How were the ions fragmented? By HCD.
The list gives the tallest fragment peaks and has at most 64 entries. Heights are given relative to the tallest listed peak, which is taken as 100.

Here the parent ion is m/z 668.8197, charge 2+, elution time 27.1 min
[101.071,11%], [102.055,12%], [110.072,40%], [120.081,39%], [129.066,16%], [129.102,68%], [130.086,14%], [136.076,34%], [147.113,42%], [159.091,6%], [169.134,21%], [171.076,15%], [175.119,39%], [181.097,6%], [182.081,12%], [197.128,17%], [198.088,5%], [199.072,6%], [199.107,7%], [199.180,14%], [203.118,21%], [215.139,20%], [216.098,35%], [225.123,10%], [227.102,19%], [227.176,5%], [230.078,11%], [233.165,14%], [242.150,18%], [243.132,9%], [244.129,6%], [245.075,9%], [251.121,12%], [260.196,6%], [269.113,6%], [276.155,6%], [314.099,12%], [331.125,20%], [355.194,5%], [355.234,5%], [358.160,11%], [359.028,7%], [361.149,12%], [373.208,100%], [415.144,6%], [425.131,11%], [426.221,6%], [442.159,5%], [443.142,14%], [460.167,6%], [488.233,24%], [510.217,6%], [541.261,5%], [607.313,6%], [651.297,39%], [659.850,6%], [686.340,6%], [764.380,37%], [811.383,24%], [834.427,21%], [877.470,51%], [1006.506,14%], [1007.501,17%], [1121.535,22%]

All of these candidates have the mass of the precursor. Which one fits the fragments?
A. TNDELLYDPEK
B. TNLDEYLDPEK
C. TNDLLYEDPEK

A; TNDELLYDPEK. Looking at matched b and y ions, we get 13 for A, 7 for B and 8 for C.

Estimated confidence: 99%
Peak identities: {"102.06": "E immonium", "129.10": "y1-18", "130.09": "y1-17", "136.08": "Y immonium", "147.11": "y1", "198.09": "b2-18", "199.07": "b2-17", "199.11": "PE-28 internal", "199.18": "LL-28 internal", "215.14": "EL-28 internal", "216.10": "b2", "225.12": "EL-18 internal", "227.10": "PE internal", "227.18": "LL internal", "230.08": "ND internal", "243.13": "EL internal", "245.08": "DE internal", "276.16": "y2", "314.10": "b3-17", "331.13": "b3", "355.19": "y3-18", "358.16": "DEL internal", "373.21": "y3", "442.16": "b4-18", "443.14": "b4-17", "460.17": "b4", "488.23": "y4", "651.30": "y5", "686.34": "b6", "764.38": "y6", "877.47": "y7", "1006.51": "y8", "1007.50": "y8+i", "1121.54": "y9"}